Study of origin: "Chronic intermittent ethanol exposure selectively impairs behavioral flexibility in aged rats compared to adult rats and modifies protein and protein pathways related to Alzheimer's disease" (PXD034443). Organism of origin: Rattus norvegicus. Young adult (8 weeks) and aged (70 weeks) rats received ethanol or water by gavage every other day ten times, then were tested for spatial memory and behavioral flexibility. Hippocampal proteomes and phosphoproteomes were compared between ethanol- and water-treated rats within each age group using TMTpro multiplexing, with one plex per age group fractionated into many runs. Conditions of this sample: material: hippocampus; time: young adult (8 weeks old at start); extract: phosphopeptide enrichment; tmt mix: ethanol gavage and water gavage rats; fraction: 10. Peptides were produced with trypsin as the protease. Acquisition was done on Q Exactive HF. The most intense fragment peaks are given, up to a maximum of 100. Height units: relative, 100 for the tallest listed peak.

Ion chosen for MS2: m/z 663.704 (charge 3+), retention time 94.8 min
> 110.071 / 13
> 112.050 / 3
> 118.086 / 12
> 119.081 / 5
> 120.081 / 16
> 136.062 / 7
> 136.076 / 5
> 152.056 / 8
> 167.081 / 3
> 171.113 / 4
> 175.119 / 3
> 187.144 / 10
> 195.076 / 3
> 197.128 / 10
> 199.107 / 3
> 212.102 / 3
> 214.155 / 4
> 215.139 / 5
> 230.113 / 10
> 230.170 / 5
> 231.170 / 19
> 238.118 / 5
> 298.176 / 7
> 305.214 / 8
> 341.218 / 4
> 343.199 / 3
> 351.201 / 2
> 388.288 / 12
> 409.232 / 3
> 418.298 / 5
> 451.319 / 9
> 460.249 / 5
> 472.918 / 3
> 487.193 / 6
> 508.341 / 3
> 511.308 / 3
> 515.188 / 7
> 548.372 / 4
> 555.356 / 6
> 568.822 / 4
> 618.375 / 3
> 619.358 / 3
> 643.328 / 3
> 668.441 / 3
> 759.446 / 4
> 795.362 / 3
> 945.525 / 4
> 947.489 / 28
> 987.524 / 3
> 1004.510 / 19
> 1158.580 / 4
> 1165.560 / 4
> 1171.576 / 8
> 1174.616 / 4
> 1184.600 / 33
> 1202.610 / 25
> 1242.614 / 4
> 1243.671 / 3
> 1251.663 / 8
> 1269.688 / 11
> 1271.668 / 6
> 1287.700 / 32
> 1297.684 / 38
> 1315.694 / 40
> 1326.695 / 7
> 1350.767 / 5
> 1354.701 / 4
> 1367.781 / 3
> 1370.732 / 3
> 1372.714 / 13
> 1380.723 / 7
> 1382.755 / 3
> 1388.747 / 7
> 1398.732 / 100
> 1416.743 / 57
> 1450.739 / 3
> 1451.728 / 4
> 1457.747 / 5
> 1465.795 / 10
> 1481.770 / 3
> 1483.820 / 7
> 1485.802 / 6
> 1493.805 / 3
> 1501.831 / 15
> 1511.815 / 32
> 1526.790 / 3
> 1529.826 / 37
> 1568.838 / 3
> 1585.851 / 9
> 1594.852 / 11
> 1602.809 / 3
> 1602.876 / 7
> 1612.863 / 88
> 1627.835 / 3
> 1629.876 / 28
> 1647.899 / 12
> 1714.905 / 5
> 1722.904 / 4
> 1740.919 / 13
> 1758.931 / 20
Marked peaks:
y1 +V: 118.086
y2 +I: 231.170
b4: 515.188
b5 +K[TMTpro]: 947.489
b6 +G: 1004.510
b8 +PT: 1202.610
b9 +I: 1315.694
b10 +T: 1416.743
b11 +L: 1529.826
b13 +TQ: 1758.931
y3-H2O: 341.218
b8-H2O: 1184.600
b9-H2O: 1297.684
b10-H2O: 1398.732
b11-H2O: 1511.815
b12-H2O: 1612.863
b13-H2O: 1740.919
a4: 487.193
a8: 1174.616
a9: 1287.700
a10: 1388.747
a11: 1501.831
internal PT-CO: 171.113
internal TI-CO: 187.144
internal TI-H2O: 197.128
internal PT: 199.107
internal TQ-H2O: 212.102
internal TI: 215.139
internal TQ: 230.113
internal LTQ: 343.199
Imm-H: 110.071
Imm-F: 120.081
whole tag: 305.214
Top candidate: FDDHK[TMTpro]GPTITLTQIV, 99%
PTMs: a TMTpro tag on K5; Explained intensity: 67%; Bonds covered: 9 of 14; Neutral mass: 1988.090 Da; Stretches of unproven order: F1-H4, P7-T8, T12-Q13